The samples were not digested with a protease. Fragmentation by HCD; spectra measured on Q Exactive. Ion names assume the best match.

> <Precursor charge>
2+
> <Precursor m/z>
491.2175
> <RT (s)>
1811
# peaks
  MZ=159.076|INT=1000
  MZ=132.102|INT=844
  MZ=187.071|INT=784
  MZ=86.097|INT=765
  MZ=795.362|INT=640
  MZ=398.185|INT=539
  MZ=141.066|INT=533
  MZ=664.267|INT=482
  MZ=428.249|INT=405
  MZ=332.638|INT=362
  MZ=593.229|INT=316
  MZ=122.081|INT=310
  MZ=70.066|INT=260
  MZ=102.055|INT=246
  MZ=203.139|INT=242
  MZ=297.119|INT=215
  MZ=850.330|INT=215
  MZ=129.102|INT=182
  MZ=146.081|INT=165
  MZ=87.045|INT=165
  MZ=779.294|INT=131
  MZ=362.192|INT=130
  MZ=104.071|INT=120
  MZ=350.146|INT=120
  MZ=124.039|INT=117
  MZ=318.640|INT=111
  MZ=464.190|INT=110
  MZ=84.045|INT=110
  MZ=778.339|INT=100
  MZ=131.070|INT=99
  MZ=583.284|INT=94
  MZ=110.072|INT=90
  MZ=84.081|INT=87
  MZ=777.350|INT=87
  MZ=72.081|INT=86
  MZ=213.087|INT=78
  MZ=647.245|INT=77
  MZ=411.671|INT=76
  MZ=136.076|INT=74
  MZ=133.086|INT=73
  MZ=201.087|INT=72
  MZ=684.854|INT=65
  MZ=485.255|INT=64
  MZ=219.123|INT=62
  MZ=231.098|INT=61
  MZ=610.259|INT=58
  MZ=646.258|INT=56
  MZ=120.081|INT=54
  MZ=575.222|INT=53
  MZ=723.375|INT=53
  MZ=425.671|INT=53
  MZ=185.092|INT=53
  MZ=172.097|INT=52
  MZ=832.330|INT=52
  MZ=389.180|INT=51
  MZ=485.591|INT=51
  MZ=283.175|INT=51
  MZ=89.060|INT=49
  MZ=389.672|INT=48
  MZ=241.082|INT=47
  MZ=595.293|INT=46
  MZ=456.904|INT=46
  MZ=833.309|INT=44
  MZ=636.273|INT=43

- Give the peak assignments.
  y(1) at 132.102 | y(2) at 203.139 | y(5) at 583.284 | y(7) at 795.362 | y(7)++ at 398.185 | b(2) at 187.071 | b(7) at 779.294 | b(8) at 850.330 | b(8)++ at 425.671 | y(7)-H2O at 777.350 | y(7)-NH3 at 778.339 | y(7)-H2O++ at 389.180 | y(7)-NH3++ at 389.672 | b(8)-H2O at 832.330 | b(8)-NH3 at 833.309 | a(2) at 159.076 | internal PD-CO at 185.092 | internal EA at 201.087 | internal PD at 213.087 | internal PDH at 350.146 | internal PDHN at 464.190 | internal PDHNE at 593.229 | internal PDHNEA at 664.267 | Imm-P at 70.066 | Imm-E-H2O at 84.045 | Imm-L/I at 86.097 | Imm-E at 102.055 | Imm-H at 110.072

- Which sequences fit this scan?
  GEPDHNEAL (near certain, 98%)

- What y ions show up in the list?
  y1, y2, y5 and y7.

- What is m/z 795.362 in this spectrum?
  m/z 795.362 represents y(7), namely the last 7 residues (PDHNEAL), charge 1+.

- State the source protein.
  DNA topoisomerase 3-beta-1 (TOP3B, O95985), residues 168 to 176.

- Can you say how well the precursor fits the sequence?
  Theory gives m/z 491.2172; the error is then +0.5 ppm.